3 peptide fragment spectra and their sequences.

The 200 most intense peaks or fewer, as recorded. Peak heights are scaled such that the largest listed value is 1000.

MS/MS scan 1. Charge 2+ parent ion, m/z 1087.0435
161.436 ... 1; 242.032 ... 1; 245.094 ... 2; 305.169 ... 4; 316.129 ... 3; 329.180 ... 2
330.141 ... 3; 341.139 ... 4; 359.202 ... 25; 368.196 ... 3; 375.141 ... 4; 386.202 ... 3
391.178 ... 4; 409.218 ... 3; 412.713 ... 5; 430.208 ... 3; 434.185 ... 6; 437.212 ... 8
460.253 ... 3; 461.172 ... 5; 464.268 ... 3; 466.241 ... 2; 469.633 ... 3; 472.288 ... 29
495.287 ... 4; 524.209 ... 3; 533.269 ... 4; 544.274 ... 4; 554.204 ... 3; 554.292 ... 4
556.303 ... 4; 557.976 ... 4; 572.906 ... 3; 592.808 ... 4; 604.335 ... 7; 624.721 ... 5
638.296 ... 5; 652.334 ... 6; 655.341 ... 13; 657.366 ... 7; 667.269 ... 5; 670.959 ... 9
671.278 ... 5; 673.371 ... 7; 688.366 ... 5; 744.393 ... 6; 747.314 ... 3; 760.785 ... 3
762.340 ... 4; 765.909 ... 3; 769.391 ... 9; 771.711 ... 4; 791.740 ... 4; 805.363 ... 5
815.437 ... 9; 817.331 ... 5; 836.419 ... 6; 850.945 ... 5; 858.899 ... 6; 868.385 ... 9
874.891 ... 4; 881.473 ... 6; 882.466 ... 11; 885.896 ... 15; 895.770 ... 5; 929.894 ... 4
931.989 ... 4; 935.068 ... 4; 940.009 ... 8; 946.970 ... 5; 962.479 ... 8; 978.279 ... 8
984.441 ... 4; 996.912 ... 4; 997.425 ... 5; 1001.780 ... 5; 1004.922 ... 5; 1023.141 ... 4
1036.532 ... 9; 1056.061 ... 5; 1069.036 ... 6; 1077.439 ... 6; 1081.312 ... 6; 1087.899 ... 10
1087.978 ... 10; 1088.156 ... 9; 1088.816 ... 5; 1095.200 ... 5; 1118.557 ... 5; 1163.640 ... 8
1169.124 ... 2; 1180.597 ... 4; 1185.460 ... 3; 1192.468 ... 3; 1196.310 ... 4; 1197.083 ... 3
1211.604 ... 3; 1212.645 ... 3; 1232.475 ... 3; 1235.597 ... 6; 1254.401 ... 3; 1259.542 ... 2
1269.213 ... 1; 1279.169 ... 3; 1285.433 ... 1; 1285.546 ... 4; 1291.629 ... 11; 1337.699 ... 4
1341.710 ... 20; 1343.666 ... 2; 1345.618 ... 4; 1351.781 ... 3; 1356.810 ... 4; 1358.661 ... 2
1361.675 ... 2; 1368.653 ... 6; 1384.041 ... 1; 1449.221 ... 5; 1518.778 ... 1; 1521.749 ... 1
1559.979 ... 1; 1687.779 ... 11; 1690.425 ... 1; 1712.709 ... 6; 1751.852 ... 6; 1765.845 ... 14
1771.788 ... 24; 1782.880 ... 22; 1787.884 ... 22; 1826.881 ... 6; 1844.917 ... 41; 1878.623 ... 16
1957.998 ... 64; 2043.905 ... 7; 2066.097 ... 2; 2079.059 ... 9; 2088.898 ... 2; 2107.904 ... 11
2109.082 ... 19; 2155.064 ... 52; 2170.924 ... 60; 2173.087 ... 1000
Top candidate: SQLGPTANLSLEM[+15.9949]GTGQLPSR (confidence 0.90)
From protein: Aryl hydrocarbon receptor nuclear translocator (Arnt, P53762)
Assignments: 359.202 [y3] | 472.288 [y4] | 657.366 [y6] | 815.437 [y8] | 962.479 [y9] | 1291.629 [y12] | 1787.884 [y17] | 1844.917 [y18] | 1957.998 [y19] | 329.180 [b3] | 386.202 [b4] | 655.341 [b7] | 769.391 [b8] | 882.466 [b9] | 1358.661 [b13] | 368.196 [b4-H2O] | 2173.087 [p]

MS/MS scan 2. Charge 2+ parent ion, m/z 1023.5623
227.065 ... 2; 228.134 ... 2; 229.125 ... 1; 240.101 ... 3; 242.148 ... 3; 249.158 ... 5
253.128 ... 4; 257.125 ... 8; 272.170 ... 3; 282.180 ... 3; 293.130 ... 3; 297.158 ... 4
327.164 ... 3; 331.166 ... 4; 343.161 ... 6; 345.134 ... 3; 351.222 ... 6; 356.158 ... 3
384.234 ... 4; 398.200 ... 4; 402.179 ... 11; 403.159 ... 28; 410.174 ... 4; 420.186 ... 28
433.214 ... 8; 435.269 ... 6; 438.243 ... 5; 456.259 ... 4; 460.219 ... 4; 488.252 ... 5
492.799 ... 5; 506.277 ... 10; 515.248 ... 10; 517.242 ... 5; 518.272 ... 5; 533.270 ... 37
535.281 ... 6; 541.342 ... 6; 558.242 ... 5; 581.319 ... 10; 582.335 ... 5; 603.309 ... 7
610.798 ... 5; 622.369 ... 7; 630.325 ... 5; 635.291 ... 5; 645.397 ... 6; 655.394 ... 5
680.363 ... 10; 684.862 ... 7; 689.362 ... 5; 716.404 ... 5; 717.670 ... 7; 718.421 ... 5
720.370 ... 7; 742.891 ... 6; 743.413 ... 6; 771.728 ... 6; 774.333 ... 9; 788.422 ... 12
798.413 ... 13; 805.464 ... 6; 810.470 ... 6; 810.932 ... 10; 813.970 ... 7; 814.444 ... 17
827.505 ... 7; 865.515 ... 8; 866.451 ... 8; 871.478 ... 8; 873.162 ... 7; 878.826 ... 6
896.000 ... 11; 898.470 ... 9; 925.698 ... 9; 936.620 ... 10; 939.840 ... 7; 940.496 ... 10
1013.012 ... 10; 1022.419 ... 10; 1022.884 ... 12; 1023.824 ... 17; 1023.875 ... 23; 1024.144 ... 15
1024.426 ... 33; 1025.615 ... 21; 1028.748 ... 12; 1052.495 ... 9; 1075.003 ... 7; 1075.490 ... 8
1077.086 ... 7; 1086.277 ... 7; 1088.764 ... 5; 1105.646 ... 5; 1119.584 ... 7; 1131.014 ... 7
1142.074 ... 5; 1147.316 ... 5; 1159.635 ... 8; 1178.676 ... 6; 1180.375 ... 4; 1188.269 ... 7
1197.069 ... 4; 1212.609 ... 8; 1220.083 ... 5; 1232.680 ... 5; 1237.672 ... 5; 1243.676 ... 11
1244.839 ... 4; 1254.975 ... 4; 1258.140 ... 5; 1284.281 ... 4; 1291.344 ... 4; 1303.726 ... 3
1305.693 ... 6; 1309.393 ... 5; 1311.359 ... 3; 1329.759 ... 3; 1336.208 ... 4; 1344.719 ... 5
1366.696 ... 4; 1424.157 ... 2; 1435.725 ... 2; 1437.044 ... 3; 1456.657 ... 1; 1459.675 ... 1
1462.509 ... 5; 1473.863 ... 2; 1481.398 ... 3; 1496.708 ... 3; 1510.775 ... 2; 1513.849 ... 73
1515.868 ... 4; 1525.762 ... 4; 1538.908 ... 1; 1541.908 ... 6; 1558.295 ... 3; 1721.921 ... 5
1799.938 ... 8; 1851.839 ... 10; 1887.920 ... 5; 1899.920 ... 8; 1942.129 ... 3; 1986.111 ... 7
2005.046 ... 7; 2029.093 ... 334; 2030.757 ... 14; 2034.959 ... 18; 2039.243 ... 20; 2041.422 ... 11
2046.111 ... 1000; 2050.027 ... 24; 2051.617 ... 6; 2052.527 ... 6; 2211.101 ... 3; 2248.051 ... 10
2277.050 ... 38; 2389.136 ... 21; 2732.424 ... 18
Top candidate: QQYLPLALHLASEFFLR (confidence 0.90)
From protein: Sister chromatid cohesion protein PDS5 homolog A (Pds5a, Q6A026)
Assignments: 435.269 [y3] | 582.335 [y4] | 798.413 [y6] | 1119.584 [y9] | 1232.680 [y10] | 1513.849 [y13] | 813.970 [y14²⁺] | 257.125 [b2] | 420.186 [b3] | 533.270 [b4] | 630.325 [b5] | 743.413 [b6] | 814.444 [b7] | 805.464 [y14-NH3²⁺] | 402.179 [b3-H2O] | 403.159 [b3-NH3] | 2046.111 [p]

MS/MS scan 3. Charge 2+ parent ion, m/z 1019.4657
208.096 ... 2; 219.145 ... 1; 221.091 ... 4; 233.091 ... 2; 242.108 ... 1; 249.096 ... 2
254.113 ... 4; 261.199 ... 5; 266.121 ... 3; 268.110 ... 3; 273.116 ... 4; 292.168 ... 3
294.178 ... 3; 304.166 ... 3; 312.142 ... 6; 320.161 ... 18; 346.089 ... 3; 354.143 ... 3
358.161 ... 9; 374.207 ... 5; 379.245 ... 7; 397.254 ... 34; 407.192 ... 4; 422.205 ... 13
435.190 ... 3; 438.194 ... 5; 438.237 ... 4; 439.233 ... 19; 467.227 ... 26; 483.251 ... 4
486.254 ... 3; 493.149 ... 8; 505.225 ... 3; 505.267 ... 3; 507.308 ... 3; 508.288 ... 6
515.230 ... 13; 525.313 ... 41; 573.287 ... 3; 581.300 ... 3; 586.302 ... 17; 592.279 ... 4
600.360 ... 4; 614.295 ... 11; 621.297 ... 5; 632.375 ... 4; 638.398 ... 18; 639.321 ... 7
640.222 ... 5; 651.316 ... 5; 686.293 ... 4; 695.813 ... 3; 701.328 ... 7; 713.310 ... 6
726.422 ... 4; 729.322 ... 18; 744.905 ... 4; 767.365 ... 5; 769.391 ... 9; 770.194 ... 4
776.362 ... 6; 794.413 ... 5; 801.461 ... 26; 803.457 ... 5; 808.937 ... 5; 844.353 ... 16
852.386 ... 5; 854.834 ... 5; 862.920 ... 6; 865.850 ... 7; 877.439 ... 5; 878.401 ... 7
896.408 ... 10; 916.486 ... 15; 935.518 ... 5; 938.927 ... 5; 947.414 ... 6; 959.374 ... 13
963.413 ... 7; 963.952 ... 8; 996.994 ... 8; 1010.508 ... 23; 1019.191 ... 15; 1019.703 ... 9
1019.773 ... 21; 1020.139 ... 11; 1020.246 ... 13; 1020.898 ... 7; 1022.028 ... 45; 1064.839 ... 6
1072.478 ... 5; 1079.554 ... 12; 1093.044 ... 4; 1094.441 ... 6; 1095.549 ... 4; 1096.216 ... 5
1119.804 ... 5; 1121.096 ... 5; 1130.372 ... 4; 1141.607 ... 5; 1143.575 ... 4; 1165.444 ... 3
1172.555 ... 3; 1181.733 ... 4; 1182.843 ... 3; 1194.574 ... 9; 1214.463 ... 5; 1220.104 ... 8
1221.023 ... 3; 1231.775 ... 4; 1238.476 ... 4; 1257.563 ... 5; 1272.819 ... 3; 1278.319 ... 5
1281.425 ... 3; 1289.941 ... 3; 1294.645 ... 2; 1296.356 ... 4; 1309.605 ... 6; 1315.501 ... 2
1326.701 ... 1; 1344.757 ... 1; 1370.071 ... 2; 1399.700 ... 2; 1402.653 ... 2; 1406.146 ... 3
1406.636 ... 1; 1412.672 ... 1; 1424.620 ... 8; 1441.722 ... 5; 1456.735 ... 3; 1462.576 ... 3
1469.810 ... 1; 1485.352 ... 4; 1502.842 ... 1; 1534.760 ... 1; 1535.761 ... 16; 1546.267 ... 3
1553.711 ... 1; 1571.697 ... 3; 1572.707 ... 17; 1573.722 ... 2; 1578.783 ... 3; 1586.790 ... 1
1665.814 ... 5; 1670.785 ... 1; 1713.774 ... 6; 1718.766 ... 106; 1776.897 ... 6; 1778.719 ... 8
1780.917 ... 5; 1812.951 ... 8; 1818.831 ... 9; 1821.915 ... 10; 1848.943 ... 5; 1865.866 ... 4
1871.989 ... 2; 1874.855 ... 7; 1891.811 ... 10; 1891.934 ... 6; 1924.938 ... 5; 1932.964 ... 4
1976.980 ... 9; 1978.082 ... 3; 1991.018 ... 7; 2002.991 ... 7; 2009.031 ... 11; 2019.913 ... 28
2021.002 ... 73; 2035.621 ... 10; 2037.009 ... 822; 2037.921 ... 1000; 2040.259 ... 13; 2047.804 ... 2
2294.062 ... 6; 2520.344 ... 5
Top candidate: YGVFFDDDYDYLQHLK (confidence 0.90)
From protein: Protein LTV1 homolog (Ltv1, Q6NSQ7)
Assignments: 397.254 [y3] | 525.313 [y4] | 638.398 [y5] | 801.461 [y6] | 916.486 [y7] | 1079.554 [y8] | 1194.574 [y9] | 1309.605 [y10] | 1424.620 [y11] | 1571.697 [y12] | 1718.766 [y13] | 1874.855 [y15] | 221.091 [b2] | 320.161 [b3] | 467.227 [b4] | 614.295 [b5] | 729.322 [b6] | 844.353 [b7] | 959.374 [b8] | 1778.719 [b14] | 1891.811 [b15] | 379.245 [y3-H2O] | 508.288 [y4-NH3] | 292.168 [a3] | 439.233 [a4] | 586.302 [a5] | 701.328 [a6] | 2037.921 [p]

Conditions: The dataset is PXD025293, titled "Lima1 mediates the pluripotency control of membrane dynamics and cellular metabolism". The sample derives from Mus musculus. Proximity-biotinylated lysates (1 mg) digested with LysC/trypsin; biotinylated peptides enriched with anti-biotin antibody beads; C18 Stage tips; nanoElute C18 90 min gradient; timsTOF Pro positive mode PASEF. Digestion was done with trypsin. Spectra from timsTOF Pro. Fragments with a clear isotope pattern were recalculated as singly charged ions.